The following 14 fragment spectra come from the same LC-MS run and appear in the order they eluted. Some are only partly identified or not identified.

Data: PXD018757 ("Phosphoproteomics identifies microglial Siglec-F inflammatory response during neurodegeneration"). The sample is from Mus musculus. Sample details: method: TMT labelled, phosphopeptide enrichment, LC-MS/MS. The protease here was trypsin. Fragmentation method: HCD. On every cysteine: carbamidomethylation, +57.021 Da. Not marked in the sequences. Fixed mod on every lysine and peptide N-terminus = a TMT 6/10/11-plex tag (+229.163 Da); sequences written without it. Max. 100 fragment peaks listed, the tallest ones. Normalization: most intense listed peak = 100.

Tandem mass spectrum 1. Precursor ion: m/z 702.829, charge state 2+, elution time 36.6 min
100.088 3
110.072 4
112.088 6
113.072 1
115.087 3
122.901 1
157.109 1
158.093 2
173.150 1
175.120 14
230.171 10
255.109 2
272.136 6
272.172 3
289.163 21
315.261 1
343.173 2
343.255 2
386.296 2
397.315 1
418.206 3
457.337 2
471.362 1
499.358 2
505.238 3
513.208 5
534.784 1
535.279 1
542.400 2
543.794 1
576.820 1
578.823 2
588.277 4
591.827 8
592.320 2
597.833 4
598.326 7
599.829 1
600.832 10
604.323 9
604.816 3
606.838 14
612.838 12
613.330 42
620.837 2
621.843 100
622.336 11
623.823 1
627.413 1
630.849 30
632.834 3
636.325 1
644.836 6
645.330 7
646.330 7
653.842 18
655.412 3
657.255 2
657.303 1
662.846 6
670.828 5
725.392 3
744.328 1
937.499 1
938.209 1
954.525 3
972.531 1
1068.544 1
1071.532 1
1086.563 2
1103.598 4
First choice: LRS(ph)SM(ox)SENR
How sure: 0.55
Alternatives: LRSS(ph)M(ox)SENR 0.40
These differ only in where the modification sits.
From protein: IQ motif and SEC7 domain-containing protein 1 (Iqsec1, Q8R0S2)
Annotation for the first candidate:
immonium R-NH3	112.09
y1-H2O	157.11
y1-NH3	158.09
y1	175.12
tag ion	230.17
y2-NH3	272.14
y2	289.16
a1	315.26
b1	343.26
y3	418.21
a2	471.36
b2	499.36
y4	505.24
y5-CH4SO	588.28
precursor-H3PO4^2+	653.84
b4-H3PO4	655.41
precursor-CH4SO^2+	670.83

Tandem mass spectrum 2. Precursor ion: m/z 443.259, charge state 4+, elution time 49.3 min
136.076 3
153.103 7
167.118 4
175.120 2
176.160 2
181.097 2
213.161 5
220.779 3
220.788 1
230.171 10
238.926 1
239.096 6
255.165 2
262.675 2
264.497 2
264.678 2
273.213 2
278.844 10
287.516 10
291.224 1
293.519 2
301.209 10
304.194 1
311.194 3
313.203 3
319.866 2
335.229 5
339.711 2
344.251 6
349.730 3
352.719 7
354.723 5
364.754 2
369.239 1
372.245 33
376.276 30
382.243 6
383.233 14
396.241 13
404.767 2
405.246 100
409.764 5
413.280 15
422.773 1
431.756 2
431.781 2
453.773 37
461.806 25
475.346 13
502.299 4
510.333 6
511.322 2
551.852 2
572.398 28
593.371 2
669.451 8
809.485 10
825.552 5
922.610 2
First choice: RAAPT(ph)TPPPPVK
How sure: 0.90
Modified residues: phosphorylation on T5; Intensity explained: 53%; Backbone bonds with an ion: 6 of 11
Annotation:
tag ion	230.17
b3^2+	264.68
b4^2+	313.20
y4^2+	335.23
b5-H3PO4^2+	354.72
y1	376.28
b6-H3PO4^2+	405.25
b7-H3PO4^2+	453.77
y2	475.35
b8-H3PO4^2+	502.30
b3-H2O	510.33
b3-NH3	511.32
y3	572.40
y4	669.45
b6-H3PO4	809.49

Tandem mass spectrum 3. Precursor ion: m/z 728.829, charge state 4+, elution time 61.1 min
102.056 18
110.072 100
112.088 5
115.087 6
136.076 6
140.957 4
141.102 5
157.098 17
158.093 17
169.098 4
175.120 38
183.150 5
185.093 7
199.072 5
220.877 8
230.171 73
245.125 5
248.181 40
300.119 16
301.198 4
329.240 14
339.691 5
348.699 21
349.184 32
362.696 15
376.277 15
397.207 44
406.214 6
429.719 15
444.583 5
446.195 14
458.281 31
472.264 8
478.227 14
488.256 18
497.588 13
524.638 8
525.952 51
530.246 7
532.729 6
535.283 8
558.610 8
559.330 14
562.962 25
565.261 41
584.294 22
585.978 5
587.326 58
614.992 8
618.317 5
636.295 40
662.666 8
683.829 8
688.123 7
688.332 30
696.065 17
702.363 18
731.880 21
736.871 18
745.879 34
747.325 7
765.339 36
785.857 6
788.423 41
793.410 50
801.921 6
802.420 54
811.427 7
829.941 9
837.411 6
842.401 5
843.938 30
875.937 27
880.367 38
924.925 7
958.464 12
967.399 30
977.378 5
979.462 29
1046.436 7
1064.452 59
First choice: VEEHS(ph)PLERDSLM(ox)PSDEASESSR
How sure: 0.99
Modified residues: phosphorylation on S5 and oxidation on M13; Intensity explained: 63%; Backbone bonds with an ion: 15 of 22; From protein: Voltage-dependent L-type calcium channel subunit beta-3 (Cacnb3, P54285)
Annotation:
immonium E	102.06
immonium H	110.07
immonium R-NH3	112.09
internal-PS-CO	157.10
y1-NH3	158.09
y1	175.12
internal-PS	185.09
tag ion	230.17
y2-NH3	245.13
internal-PSD	300.12
b1	329.24
y3	349.18
b4^2+	362.70
b5-H3PO4^2+	397.21
b5^2+	446.20
b2	458.28
y4	478.23
b11^3+	530.25
y10^2+	532.73
a3	559.33
y5	565.26
b3	587.33
y6	636.30
b10-H3PO4^2+	702.36
b11-H3PO4^2+	745.88
y7-H2O	747.33
y7	765.34
b11-H2O^2+	785.86
b5-H3PO4	793.41
b12-H3PO4^2+	802.42
b12-H2O^2+	842.40
b13-H3PO4^2+	875.94
y8	880.37
b13^2+	924.93
y9	967.40
y10-H2O	1046.44
y10	1064.45

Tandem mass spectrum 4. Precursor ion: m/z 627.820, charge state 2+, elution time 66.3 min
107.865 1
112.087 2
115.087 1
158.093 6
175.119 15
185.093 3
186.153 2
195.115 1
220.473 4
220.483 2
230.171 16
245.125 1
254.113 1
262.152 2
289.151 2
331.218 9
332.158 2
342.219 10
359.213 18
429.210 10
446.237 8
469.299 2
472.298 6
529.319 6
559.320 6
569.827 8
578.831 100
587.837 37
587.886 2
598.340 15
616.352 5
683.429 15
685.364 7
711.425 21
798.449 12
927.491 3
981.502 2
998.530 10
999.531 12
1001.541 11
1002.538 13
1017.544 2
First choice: ELGS(ph)LPSSR
How sure: 0.99
Modified residues: phosphorylation on S4; Intensity explained: 65%; Backbone bonds with an ion: 7 of 8; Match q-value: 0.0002; From protein: Cullin-9 (Cul9, Q80TT8)
Annotation:
immonium R-NH3	112.09
y1-NH3	158.09
y1	175.12
internal-PS	185.09
tag ion	230.17
y2-NH3	245.13
y2	262.15
a1	331.22
y3-NH3	332.16
b1	359.21
y4-NH3	429.21
y4	446.24
b2	472.30
b3	529.32
y5	559.32
precursor-H3PO4^2+	578.83
b4-H3PO4	598.34
y7-H3PO4	685.36
b5-H3PO4	711.43
y8-H3PO4	798.45

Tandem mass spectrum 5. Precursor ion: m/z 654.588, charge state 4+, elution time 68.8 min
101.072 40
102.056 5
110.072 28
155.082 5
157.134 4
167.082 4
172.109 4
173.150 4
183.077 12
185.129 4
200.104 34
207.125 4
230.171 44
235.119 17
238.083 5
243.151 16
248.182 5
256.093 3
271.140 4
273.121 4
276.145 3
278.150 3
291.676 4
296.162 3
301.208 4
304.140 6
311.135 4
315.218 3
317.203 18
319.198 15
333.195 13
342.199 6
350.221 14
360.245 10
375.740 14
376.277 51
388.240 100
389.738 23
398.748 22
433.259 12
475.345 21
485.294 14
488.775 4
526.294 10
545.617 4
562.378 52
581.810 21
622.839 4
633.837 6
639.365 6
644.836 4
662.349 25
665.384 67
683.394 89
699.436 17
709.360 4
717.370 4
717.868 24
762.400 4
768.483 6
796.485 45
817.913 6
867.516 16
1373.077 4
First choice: SAPPTLAQAQGSQGES(ph)PHSVK
How sure: 0.99
Modified residues: phosphorylation on S16; Intensity explained: 77%; Backbone bonds with an ion: 11 of 20; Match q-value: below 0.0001; From protein: BTB/POZ domain-containing protein 8 (Btbd8, D3YUB6)
Annotation:
immonium Q	101.07
immonium E	102.06
immonium H	110.07
internal-LA-CO	157.13
internal-AQ-CO	172.11
internal-LA	185.13
internal-AQ	200.10
internal-PH-CO	207.13
tag ion	230.17
internal-PH	235.12
internal-AQA	271.14
internal-QGS	273.12
internal-PPT-H2O	278.15
internal-PPT	296.16
b1	317.20
y4^2+	350.22
a2	360.25
y1	376.28
b2	388.24
y5^2+	398.75
y6-H3PO4^2+	433.26
y2	475.35
b3	485.29
y8-H3PO4^2+	526.29
y3	562.38
y10-H3PO4^2+	633.84
y11-H3PO4^2+	662.35
b5-H2O	665.38
b5	683.39
y4	699.44
a6	768.48
b6	796.49
b7	867.52

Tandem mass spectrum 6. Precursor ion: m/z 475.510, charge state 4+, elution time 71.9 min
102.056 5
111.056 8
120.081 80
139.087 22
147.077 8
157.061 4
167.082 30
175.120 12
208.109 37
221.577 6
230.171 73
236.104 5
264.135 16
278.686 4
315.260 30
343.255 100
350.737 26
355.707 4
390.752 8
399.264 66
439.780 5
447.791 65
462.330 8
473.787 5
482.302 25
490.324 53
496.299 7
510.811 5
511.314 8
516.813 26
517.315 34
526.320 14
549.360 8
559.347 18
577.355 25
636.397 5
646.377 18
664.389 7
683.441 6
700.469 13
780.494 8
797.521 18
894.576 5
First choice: LFSSSSS(ph)PPPAKR
How sure: 0.95
Modified residues: phosphorylation on S7; Intensity explained: 73%; Backbone bonds with an ion: 8 of 12; From protein: C-Jun-amino-terminal kinase-interacting protein 3 (Mapk8ip3, Q9ESN9)
Annotation:
immonium F	120.08
y1	175.12
tag ion	230.17
a1	315.26
b1	343.26
y4^2+	350.74
y5-NH3^2+	390.75
y5^2+	399.26
y6^2+	447.79
a2	462.33
y7-H3PO4^2+	482.30
b2	490.32
a3	549.36
b3-H2O	559.35
b3	577.36
a4	636.40
b4-H2O	646.38
b4	664.39
y4-NH3	683.44
y4	700.47
y5-NH3	780.49
y5	797.52
y6	894.58

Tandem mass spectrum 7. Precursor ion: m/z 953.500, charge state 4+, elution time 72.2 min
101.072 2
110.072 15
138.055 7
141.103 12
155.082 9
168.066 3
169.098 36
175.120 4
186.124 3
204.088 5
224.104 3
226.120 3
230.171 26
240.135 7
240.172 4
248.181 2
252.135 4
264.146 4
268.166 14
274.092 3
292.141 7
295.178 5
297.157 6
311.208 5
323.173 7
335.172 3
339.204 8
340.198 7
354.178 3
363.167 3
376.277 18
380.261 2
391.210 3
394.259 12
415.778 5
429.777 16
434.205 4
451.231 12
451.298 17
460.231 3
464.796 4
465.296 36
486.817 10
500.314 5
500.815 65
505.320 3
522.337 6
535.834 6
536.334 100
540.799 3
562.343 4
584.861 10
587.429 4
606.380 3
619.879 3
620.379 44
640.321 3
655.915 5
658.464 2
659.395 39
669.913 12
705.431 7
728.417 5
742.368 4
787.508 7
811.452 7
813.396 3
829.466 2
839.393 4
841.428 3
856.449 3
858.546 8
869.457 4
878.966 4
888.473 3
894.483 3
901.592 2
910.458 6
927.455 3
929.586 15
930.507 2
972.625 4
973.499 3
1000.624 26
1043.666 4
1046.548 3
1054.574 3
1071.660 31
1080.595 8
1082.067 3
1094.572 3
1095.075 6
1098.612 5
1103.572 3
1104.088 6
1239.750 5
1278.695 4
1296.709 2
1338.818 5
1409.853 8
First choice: KAEAAAAPAVAPGPAQPGHVS(ph)PTPATTS(ph)PGEK
How sure: 0.80
Alternatives: KAEAAAAPAVAPGPAQPGHVSPT(ph)PATTS(ph)PGEK 0.10
These differ only in where the modification sits.
From protein: Numb-like protein (Numbl, O08919)
Annotation for the first candidate:
immonium Q	101.07
immonium H	110.07
internal-AP-CO	141.10
internal-PG	155.08
internal-AP	169.10
internal-QP	226.12
tag ion	230.17
internal-AAP	240.14
internal-PGP	252.14
internal-PAV	268.17
internal-PGH	292.14
internal-PAQ	297.16
internal-APGP	323.17
internal-APAV	339.20
internal-GPAQ	354.18
y1	376.28
internal-PGHV	391.21
b3^2+	394.26
b4^2+	429.78
internal-PGPAQ	451.23
b5^2+	465.30
b6^2+	500.82
y2	505.32
b7^2+	536.33
y3	562.34
b8^2+	584.86
b1	587.43
b9^2+	620.38
b2	658.46
y4	659.40
b10^2+	669.91
b11^2+	705.43
y5-H3PO4	728.42
b3	787.51
y6-H3PO4	829.47
b4	858.55
a5	901.59
b5	929.59
y7-H3PO4	930.51
a6	972.63
b6	1000.62
a7	1043.67
b7	1071.66
y9-H3PO4	1098.61
b9	1239.75
y11-H3PO4	1296.71
b10	1338.82
b11	1409.85

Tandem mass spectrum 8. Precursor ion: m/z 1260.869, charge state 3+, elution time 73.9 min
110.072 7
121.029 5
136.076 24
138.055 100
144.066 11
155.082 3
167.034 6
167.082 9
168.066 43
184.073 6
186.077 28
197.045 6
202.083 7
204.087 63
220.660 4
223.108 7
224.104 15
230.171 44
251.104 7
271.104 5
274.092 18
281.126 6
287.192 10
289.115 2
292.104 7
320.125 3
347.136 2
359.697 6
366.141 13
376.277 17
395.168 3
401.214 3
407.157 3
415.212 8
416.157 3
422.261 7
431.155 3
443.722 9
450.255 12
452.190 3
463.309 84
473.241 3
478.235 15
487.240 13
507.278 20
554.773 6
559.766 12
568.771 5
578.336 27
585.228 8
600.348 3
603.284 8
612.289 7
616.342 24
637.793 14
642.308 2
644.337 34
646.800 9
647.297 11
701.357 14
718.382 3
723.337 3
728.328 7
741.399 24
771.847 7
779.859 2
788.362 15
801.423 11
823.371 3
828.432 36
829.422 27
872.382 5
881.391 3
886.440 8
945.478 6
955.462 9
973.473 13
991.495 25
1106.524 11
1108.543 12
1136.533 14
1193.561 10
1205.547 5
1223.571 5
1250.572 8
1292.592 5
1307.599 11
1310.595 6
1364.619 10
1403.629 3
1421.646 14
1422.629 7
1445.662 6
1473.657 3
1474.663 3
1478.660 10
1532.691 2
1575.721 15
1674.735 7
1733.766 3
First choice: GYGHGQGSYSSYSNSYNS(ph)PGGGGGSDYSYDSK
How sure: 0.35
Alternatives: GYGHGQGSYSS(ph)YSNSYNSPGGGGGSDYSYDSK 0.30; GYGHGQGSYSSYS(ph)NSYNSPGGGGGSDYSYDSK 0.25; GYGHGQGSYSSYSNS(ph)YNSPGGGGGSDYSYDSK 0.05
These differ only in where the modification sits.
From protein: Interleukin enhancer-binding factor 3 (Ilf3, Q9Z1X4)
Annotation for the first candidate:
immonium H	110.07
immonium Y	136.08
internal-PG	155.08
internal-SN-H2O	184.07
internal-SN	202.08
internal-SY-CO	223.11
tag ion	230.17
internal-SY	251.10
internal-SNS-H2O	271.10
b1	287.19
internal-SNS	289.12
y1	376.28
b6^2+	415.21
a2	422.26
b7^2+	443.72
b2	450.26
y2	463.31
b8-H2O^2+	478.24
b8^2+	487.24
b3	507.28
b9-H2O^2+	559.77
b9^2+	568.77
y3	578.34
b10-H2O^2+	603.28
b10^2+	612.29
a4	616.34
b4	644.34
b11-H2O^2+	646.80
b11-NH3^2+	647.30
b5	701.36
b12-H2O^2+	728.33
y4	741.40
b13-H2O^2+	771.85
y14^2+	788.36
a6	801.42
y5	828.43
b6	829.42
b15-H2O^2+	872.38
b15^2+	881.39
b7	886.44
a8	945.48
b8-H2O	955.46
b8	973.47
y6	991.50
y7	1106.52
a9	1108.54
b9	1136.53
y8	1193.56
b10-H2O	1205.55
b10	1223.57
y9	1250.57
b11-H2O	1292.59
y10	1307.60
b11	1310.60
y11	1364.62
y12-H2O	1403.63
y12	1421.65
a12	1445.66
b12	1473.66
b12 isotope	1474.66
y13	1478.66
y14	1575.72
b14	1674.74

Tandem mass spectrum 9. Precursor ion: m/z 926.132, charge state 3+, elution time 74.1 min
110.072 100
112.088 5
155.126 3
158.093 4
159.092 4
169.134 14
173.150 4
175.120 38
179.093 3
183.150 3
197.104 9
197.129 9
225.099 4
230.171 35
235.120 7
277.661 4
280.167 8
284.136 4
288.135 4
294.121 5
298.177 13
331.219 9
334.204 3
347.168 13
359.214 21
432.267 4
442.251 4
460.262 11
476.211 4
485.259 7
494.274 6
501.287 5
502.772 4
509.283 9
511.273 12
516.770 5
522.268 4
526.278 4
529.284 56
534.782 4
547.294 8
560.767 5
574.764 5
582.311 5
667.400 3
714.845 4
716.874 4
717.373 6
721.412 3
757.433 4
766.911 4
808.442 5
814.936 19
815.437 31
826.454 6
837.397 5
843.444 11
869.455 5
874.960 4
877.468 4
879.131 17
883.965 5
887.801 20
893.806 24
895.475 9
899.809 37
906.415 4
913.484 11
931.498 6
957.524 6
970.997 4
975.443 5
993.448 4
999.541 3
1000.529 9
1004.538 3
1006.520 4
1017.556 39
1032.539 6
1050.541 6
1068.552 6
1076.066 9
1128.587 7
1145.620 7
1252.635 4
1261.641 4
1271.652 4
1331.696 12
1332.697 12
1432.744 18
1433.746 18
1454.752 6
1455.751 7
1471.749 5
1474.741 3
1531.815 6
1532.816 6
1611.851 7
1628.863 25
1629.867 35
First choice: ETSPIS(ph)SHPVTWQPSKEGDR
How sure: 0.55
Alternatives: ETS(ph)PISSHPVTWQPSKEGDR 0.25; ETSPISS(ph)HPVTWQPSKEGDR 0.15
These differ only in where the modification sits.
From protein: Regulating synaptic membrane exocytosis protein 1 (Rims1, Q99NE5)
Annotation for the first candidate:
immonium H	110.07
immonium R-NH3	112.09
y1-NH3	158.09
immonium W	159.09
internal-PV-CO	169.13
y1	175.12
internal-SH-CO	197.10
internal-PV	197.13
internal-SH	225.10
tag ion	230.17
internal-HP	235.12
internal-SPI-H2O	280.17
internal-TW	288.14
internal-SPI	298.18
a1	331.22
y3	347.17
b1	359.21
a2	432.27
b2-H2O	442.25
b2	460.26
y4	476.21
y7^2+	509.28
b3-H2O	529.28
b3	547.29
b8^2+	574.76
y10^2+	716.87
b5	757.43
y12^2+	814.94
y12^2+ isotope	815.44
b6-H3PO4	826.45
internal-PSKEGD	843.44
y13-NH3^2+	874.96
b6-H2O	906.42
b7-H3PO4	913.48
b7-H2O	993.45
y7-H2O	999.54
y7-NH3	1000.53
y7	1017.56
b8-H3PO4	1050.54
y8-NH3	1128.59
y8	1145.62
y9	1331.70
y9 isotope	1332.70
y10	1432.74
y10 isotope	1433.75
y11	1531.82
y11 isotope	1532.82
y12-NH3	1611.85
y12	1628.86
y12 isotope	1629.87

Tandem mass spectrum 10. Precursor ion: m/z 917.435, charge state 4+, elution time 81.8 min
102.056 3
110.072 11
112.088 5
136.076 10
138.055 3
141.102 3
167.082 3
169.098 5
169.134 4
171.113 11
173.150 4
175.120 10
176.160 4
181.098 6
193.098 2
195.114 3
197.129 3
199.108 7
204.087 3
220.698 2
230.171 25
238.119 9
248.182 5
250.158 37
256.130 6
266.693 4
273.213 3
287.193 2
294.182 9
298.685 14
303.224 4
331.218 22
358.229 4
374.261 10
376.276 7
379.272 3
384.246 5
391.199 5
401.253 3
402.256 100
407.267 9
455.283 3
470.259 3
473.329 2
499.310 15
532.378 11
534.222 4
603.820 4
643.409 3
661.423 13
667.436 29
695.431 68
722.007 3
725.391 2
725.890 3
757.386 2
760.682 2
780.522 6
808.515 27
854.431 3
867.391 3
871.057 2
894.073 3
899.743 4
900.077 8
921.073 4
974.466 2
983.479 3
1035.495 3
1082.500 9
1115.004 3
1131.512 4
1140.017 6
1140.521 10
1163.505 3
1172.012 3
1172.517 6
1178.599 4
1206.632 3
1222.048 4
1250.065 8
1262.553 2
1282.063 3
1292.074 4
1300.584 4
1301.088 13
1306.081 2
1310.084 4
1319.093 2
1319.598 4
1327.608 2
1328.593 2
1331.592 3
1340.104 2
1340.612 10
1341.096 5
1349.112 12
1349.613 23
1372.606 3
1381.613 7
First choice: TAPPVLPTGYDS(ph)EEEEESRPM(ox)SYDEKR
How sure: 0.55
Alternatives: TAPPVLPTGYDSEEEEESRPM(ox)S(ph)YDEKR 0.15; TAPPVLPTGYDSEEEEES(ph)RPM(ox)SYDEKR 0.15; TAPPVLPT(ph)GYDSEEEEESRPM(ox)SYDEKR 0.10
These differ only in where the modification sits.
From protein: Bromodomain-containing protein 2 (Brd2, Q7JJ13)
Annotation for the first candidate:
immonium E	102.06
immonium R-NH3	112.09
immonium Y	136.08
y1	175.12
tag ion	230.17
internal-PTG-H2O	238.12
internal-PTG	256.13
y2^2+	266.69
internal-PPV	294.18
a1	303.22
b1	331.22
a2	374.26
b2-H2O	384.25
b2	402.26
internal-PPVL	407.27
y5^2+	470.26
b3	499.31
y2	532.38
internal-PTGYD	534.22
y3-H2O	643.41
y3	661.42
a5	667.44
b5	695.43
y10-CH4SO^2+	725.39
y10-CH4SO^2+ isotope	725.89
y10^2+	757.39
a6	780.52
b6	808.52
y17-H3PO4^2+	1172.01
y17-H3PO4^2+ isotope	1172.52
y8-CH4SO	1206.63
y19-H3PO4^2+	1282.06

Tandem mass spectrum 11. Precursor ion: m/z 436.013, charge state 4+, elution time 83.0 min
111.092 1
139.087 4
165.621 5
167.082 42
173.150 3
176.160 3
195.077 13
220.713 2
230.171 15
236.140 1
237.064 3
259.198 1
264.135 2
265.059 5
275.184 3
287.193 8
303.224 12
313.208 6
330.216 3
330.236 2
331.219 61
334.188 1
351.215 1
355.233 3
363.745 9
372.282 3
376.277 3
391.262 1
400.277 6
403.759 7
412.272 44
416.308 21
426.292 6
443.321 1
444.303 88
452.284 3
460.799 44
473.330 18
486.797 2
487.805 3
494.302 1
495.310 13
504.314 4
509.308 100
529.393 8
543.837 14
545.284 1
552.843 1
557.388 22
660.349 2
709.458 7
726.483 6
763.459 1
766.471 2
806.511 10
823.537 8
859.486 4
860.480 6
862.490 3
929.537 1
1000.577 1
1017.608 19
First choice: TLIPS(ph)PPPRPK
How sure: 0.99
Modified residues: phosphorylation on S5; Intensity explained: 62%; Backbone bonds with an ion: 8 of 10; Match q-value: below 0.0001; From protein: ADP-ribosylation factor-binding protein GGA3 (Gga3, Q8BMI3)
Annotation:
tag ion	230.17
internal-PS(ph)-CO	237.06
internal-PS(ph)	265.06
y5^3+	275.18
a1	303.22
b1	331.22
internal-PPR	351.22
y4-NH3^2+	355.23
y4^2+	363.75
y1	376.28
y5-NH3^2+	403.76
y5^2+	412.27
a2	416.31
b2-H2O	426.29
b2	444.30
y6-NH3^2+	452.28
y6^2+	460.80
y2	473.33
y7-H3PO4^2+	495.31
a3	529.39
y8-H3PO4^2+	543.84
b3	557.39
y4-NH3	709.46
y4	726.48
y5-NH3	806.51
y5	823.54

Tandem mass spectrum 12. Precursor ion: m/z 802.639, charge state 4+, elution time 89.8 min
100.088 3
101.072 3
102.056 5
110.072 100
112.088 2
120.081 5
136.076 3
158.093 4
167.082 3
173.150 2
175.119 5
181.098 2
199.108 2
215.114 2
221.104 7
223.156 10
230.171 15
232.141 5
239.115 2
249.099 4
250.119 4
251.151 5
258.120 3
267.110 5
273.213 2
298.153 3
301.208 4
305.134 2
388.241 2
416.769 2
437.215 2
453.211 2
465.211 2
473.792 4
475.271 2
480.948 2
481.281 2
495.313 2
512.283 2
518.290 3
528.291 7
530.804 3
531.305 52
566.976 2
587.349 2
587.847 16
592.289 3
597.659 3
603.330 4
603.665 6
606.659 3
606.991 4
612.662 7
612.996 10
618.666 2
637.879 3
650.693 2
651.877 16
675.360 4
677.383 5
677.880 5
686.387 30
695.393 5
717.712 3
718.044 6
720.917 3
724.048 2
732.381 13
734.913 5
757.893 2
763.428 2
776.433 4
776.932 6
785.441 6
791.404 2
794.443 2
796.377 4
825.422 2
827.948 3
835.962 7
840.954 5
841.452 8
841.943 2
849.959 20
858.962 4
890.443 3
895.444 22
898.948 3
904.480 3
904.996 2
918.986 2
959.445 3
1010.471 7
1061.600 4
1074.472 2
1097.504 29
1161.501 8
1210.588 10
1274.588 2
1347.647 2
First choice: ASSKNDLQS(ph)PTEHISDYGFGGVM(ox)GR
How sure: 0.95
Modified residues: phosphorylation on S9 and oxidation on M23; Intensity explained: 73%; Backbone bonds with an ion: 17 of 24; From protein: SLIT-ROBO Rho GTPase-activating protein 3 (Srgap3, Q812A2)
Annotation:
immonium Q	101.07
immonium E	102.06
immonium H	110.07
immonium R-NH3	112.09
immonium F	120.08
immonium Y	136.08
y1-NH3	158.09
y1	175.12
internal-PT-H2O	181.10
internal-PT	199.11
y2-NH3	215.11
internal-HI-CO	223.16
tag ion	230.17
y2	232.14
internal-EH-CO	239.12
internal-EH-H2O	249.10
internal-HI	251.15
internal-EH	267.11
a1	273.21
b1	301.21
b2	388.24
b4^2+	416.77
internal-HISD	453.21
internal-PTEH	465.21
b5^2+	473.79
b3	475.27
y6-CH4SO	528.29
b6^2+	531.31
b7^2+	587.85
y6	592.29
b8^2+	651.88
y7-CH4SO	675.36
b9-H3PO4^2+	686.39
y8-CH4SO	732.38
b10-H3PO4^2+	734.91
b11-H3PO4^2+	785.44
y8	796.38
b11-H2O^2+	825.42
b12-H3PO4^2+	849.96
b12-NH3^2+	890.44
y9-CH4SO	895.44
b12^2+	898.95
y9	959.45
y10-CH4SO	1010.47
b6	1061.60
y10	1074.47
y11-CH4SO	1097.50
y11	1161.50
y12-CH4SO	1210.59
y12	1274.59
y13-CH4SO	1347.65

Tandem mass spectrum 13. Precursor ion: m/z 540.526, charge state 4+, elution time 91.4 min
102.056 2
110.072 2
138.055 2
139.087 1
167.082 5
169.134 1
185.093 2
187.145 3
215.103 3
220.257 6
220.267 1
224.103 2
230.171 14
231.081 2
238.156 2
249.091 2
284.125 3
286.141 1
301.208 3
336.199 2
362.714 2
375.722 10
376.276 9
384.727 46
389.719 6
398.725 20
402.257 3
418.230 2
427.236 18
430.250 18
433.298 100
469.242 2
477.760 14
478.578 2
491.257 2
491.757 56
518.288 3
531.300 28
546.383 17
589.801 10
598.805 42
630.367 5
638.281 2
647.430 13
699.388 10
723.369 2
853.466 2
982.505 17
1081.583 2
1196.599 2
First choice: AETVS(ph)PGEVDAM(ox)TLGK
How sure: 0.99
Modified residues: phosphorylation on S5 and oxidation on M12; Intensity explained: 49%; Backbone bonds with an ion: 8 of 15; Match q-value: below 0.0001; From protein: G protein-regulated inducer of neurite outgrowth 1 (Gprin1, Q3UNH4)
Annotation:
immonium E	102.06
internal-VD	215.10
tag ion	230.17
internal-M(ox)T-H2O	231.08
internal-M(ox)T	249.09
internal-PGE	284.13
internal-GEV	286.14
b1	301.21
y1	376.28
a2	402.26
b2	430.25
y2	433.30
b3	531.30
y3	546.38
b4	630.37
y4	647.43
b5-H3PO4	699.39
b7-H3PO4	853.47
b8-H3PO4	982.51
b9-H3PO4	1081.58
b10-H3PO4	1196.60

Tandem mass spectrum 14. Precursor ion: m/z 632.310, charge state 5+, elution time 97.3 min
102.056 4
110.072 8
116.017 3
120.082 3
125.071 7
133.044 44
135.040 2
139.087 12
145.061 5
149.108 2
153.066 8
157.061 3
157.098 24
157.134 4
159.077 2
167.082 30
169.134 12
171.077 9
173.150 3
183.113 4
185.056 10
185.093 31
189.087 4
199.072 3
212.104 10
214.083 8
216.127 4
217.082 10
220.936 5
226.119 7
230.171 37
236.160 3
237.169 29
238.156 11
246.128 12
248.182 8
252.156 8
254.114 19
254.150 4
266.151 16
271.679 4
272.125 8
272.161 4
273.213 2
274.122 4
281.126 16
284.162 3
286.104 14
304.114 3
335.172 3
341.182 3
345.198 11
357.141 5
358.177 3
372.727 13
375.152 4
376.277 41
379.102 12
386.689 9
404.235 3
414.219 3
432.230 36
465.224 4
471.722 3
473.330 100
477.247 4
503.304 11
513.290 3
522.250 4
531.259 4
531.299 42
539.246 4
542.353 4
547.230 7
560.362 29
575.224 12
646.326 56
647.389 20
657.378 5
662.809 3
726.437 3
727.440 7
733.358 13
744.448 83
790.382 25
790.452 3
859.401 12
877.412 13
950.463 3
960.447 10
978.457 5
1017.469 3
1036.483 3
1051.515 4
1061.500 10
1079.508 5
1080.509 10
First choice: DSVDSGSTTPNS(ph)PVSESALCIPSSPK
How sure: 0.75
Alternatives: DSVDSGSTTPNSPVSES(ph)ALCIPSSPK 0.10; DSVDSGSTTPNSPVS(ph)ESALCIPSSPK 0.10; DSVDSGSTT(ph)PNSPVSESALCIPSSPK 0.05
These differ only in where the modification sits.
From protein: Metabotropic glutamate receptor 5 (Grm5, Q3UVX5)
Annotation for the first candidate:
immonium E	102.06
immonium C(cam)	133.04
internal-SG	145.06
internal-PS-CO	157.10
internal-SA	159.08
internal-PS-H2O	167.08
internal-ST-H2O	171.08
internal-PS	185.09
internal-ST	189.09
internal-SE-H2O	199.07
internal-PN	212.10
internal-SE	217.08
tag ion	230.17
y2^2+	237.17
internal-LC-CO	246.13
internal-PSS-H2O	254.11
internal-SAL-H2O	254.15
internal-PVS-H2O	266.15
y3-H2O^2+	271.68
internal-PSS	272.13
internal-SAL	272.16
internal-LC	274.12
internal-PVS	284.16
internal-SES-H2O	286.10
internal-SES	304.11
b1	345.20
y5^2+	372.73
internal-SESA	375.15
y1	376.28
internal-PNS(ph)	379.10
a2	404.24
b2-H2O	414.22
b2	432.23
y2	473.33
a3	503.30
b3-H2O	513.29
b3	531.30
y3-H2O	542.35
y3	560.36
internal-PNS(ph)PV	575.22
b4	646.33
y4	647.39
y5-H2O	726.44
b5	733.36
y5	744.45
b6	790.38
b7-H2O	859.40
b7	877.41
a8	950.46
b8-H2O	960.45
b8	978.46
a9	1051.52
b9-H2O	1061.50
b9	1079.51